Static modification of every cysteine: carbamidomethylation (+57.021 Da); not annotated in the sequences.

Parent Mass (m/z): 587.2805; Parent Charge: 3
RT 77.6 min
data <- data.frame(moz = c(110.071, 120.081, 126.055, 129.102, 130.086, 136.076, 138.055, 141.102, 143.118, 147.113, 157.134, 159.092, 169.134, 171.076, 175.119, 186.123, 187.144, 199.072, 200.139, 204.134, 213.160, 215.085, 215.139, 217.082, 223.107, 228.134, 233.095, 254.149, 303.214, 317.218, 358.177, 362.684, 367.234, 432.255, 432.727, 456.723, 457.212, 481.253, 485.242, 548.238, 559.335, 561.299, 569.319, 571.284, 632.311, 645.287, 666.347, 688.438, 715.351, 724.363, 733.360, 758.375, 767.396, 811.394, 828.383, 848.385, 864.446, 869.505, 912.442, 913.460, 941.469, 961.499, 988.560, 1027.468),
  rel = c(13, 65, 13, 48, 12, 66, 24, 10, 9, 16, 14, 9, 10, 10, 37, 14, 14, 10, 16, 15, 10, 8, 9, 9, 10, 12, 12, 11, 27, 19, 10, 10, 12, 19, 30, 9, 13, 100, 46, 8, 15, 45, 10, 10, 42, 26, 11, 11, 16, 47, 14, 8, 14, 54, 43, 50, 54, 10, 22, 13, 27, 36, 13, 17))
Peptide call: M(+15.99)LLE(-18.01)FTDTSYEEKR 0.70; or M(+15.99)LLEFT(-18.01)DTSYEEKR 0.15
Too few site-determining ions to place the modification firmly.
Peak identities under the best match: 120.081 is Imm-F, 136.076 is Imm-Y, 175.119 is y1, 199.072 is internal TD-H2O, 217.082 is internal TD, 303.214 is y2, 362.684 is y5++, 432.255 is y3, 456.723 is y7++, 485.242 is b4, 561.299 is y4, 632.311 is b5, 715.351 is b6-H2O, 724.363 is y5, 733.360 is b6, 811.394 is y6, 848.385 is b7, 912.442 is y7, 1027.468 is y8

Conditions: The analysed material came from Bos taurus. Sample details: material: rod outer segment membranes. Proteins were subjected to digestion with trypsin. Spectra from Orbitrap Exploris 480, fragmentation method HCD.